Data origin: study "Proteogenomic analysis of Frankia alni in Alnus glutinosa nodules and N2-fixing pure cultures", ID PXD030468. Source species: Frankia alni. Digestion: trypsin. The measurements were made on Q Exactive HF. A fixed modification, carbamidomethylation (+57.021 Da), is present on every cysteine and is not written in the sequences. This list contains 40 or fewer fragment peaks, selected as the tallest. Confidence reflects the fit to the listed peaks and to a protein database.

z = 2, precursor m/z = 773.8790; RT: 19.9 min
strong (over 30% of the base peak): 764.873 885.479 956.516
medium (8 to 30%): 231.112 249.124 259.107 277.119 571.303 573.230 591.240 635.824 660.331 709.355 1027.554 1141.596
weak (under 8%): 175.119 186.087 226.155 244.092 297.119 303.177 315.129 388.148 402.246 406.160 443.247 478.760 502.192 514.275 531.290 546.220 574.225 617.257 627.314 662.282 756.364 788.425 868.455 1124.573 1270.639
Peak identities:
ion	m/z
y7	885.479
y8	956.516
p-H2O++	764.873
a2	249.124
b5-H2O	573.230
y9	1027.554
y11++	635.824
y10++	571.303
y10	1141.596
b2	277.119
b2-H2O	259.107
b5	591.240
y12++	709.355
y5	660.331
y7++	443.247
y1	175.119
y4	531.290
y11	1270.639
b3-H2O	388.148
b4-H2O	502.192
y3	402.246
EN internal	244.092
b6	662.282
y6	788.425
b3	406.160
y10-NH3	1124.573
ENA-H2O internal	297.119
y11-NH3++	627.314
y7-NH3	868.455
ENA internal	315.129
PK internal	226.155
y9++	514.275
y8++	478.760
NA internal	186.087
y2	303.177
Proposed sequence: EFENAAPKEEVQR, probability 99%
Calculated monoisotopic mass: 1545.7423 Da | Precursor error: +0.7 ppm | Bond coverage: 12 of 12 | Protein match: Nitrogenase molybdenum-iron protein beta chain (nifK, Q0RAV6) | Protein's organism: Frankia alni | Order not fixed by the main ion series: none